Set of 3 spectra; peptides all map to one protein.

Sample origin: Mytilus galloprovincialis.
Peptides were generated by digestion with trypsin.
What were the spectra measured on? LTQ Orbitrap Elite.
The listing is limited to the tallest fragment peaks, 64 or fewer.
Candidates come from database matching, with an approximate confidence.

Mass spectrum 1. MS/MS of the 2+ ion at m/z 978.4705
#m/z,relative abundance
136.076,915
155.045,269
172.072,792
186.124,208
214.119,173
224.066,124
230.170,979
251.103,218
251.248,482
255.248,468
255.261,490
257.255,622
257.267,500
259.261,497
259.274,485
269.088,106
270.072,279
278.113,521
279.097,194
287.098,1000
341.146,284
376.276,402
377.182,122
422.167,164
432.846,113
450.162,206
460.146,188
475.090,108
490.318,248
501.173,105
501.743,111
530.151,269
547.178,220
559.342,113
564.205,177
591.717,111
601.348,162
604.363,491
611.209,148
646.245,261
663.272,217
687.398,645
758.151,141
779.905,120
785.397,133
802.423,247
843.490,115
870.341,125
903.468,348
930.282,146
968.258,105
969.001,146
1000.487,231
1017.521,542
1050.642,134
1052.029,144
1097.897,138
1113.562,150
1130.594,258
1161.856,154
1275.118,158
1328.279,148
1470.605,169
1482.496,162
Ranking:
1. NGDYNVVINTDM[Oxidation]NNK[TMT6plex]	0.99
Fragment annotation: 136.076: Y immonium | 155.045: b2-NH3 | 172.072: b2 | 230.170: whole tag | 269.088: b3-H2O | 270.072: b3-NH3 | 287.098: b3 | 376.276: y1 | 377.182: int YNV | 422.167: a4 | 450.162: b4 | 490.318: y2 | 547.178: b5-NH3 | 564.205: b5 | 604.363: y3 | 646.245: b6-NH3 | 663.272: b6 | 687.398: y4-CH4SO | 802.423: y5-CH4SO | 903.468: y6-CH4SO | 1017.521: y7-CH4SO | 1130.594: y8-CH4SO

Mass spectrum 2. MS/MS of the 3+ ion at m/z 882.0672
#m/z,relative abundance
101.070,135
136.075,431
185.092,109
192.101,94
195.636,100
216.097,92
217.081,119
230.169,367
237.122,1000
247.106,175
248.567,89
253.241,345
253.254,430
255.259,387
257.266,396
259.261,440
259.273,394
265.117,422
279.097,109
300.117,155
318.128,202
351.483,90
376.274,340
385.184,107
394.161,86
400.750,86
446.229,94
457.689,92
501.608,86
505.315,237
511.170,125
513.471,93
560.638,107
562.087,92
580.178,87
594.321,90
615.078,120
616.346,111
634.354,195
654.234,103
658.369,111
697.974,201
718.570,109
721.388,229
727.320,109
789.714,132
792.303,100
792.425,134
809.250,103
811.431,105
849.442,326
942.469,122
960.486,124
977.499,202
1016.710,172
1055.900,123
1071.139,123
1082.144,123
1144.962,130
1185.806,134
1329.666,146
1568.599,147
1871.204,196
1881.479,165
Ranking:
1. TYEYDYTTDVDTTVQGASEEK[TMT6plex]	0.99
Fragment annotation: 101.070: Q immonium | 136.075: Y immonium | 216.097: int GAS | 230.169: whole tag | 237.122: a2 | 247.106: b2-H2O | 265.117: b2 | 300.117: int TTD-H2O | 318.128: int TTD | 376.274: y1 | 394.161: b3 | 505.315: y2 | 616.346: y3-H2O | 634.354: y3 | 654.234: b5-H2O | 721.388: y4 | 792.425: y5 | 849.442: y6 | 960.486: y7-NH3 | 977.499: y7 | 1568.599: b13

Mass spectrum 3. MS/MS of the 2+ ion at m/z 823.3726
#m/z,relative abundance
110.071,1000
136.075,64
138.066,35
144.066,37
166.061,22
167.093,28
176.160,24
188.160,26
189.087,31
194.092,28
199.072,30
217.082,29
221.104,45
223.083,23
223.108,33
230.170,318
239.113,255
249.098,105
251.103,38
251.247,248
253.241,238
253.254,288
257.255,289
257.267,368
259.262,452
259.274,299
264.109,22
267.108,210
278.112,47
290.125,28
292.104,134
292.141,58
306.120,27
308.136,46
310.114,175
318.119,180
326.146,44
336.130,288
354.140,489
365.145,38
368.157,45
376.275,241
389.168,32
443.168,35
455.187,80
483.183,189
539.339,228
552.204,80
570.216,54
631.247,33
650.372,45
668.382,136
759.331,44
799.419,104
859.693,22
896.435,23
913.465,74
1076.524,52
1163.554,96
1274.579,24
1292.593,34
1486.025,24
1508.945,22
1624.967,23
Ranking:
1. DTHESYNMEYK[TMT6plex]	0.99
Fragment annotation: 110.071: H immonium | 136.075: Y immonium | 189.087: a2 | 199.072: b2-H2O | 217.082: b2 | 221.104: int TH-H2O | 223.108: int SY-CO | 230.170: whole tag | 239.113: int TH | 249.098: int HE-H2O | 251.103: int SY | 267.108: int HE | 278.112: int YN | 326.146: a3 | 336.130: b3-H2O | 354.140: b3 | 365.145: int SYN | 368.157: int THE | 376.275: y1 | 455.187: a4 | 483.183: b4 | 539.339: y2 | 552.204: b5-H2O | 570.216: b5 | 650.372: y3-H2O | 668.382: y3 | 799.419: y4 | 896.435: y5-NH3 | 913.465: y5 | 1076.524: y6 | 1163.554: y7 | 1274.579: y8-H2O | 1292.593: y8

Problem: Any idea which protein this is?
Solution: Vitellogenin domain-containing protein (MGAL_10B076141, A0A8B6HLJ4).